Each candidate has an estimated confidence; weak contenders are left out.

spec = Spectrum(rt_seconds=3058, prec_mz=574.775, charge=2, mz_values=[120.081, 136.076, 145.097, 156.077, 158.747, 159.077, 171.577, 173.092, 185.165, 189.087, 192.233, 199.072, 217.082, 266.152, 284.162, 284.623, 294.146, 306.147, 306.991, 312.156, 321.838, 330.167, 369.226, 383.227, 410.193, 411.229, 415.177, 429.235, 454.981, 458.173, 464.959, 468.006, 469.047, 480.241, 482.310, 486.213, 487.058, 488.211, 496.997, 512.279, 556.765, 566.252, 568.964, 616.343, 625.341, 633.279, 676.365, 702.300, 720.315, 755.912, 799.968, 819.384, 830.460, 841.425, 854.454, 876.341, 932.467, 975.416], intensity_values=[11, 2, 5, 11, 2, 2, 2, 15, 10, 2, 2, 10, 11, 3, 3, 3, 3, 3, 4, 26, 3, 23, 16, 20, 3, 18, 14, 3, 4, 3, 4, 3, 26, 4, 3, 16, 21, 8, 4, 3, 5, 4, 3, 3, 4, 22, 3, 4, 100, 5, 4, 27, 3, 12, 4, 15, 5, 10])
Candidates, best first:
1. ESLVSFAMQH (confidence 0.99)
PTMs: none
Elemental formula: C50H77N13O16S
Share of listed intensity explained: 55%
Source protein: DnaJ homolog subfamily C member 10 (DNAJC10, Q8IXB1)
Neutral mass: 1147.535 Da
Order not fixed by the main ion series: E1-S2, M8-Q9
Annotated peaks: 120.08 -> F immonium, 156.08 -> y1, 189.09 -> a2, 199.07 -> b2-H2O, 217.08 -> b2, 306.15 -> int(SFA), 312.16 -> b3-H2O, 330.17 -> b3, 410.19 -> y7++, 411.23 -> b4-H2O, 415.18 -> y3, 429.24 -> b4, 486.21 -> y4, 633.28 -> y5, 702.30 -> y6-H2O, 720.32 -> y6, 819.38 -> y7, 932.47 -> y8

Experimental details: The sample was obtained from Homo sapiens. Peptide fragmentation: HCD.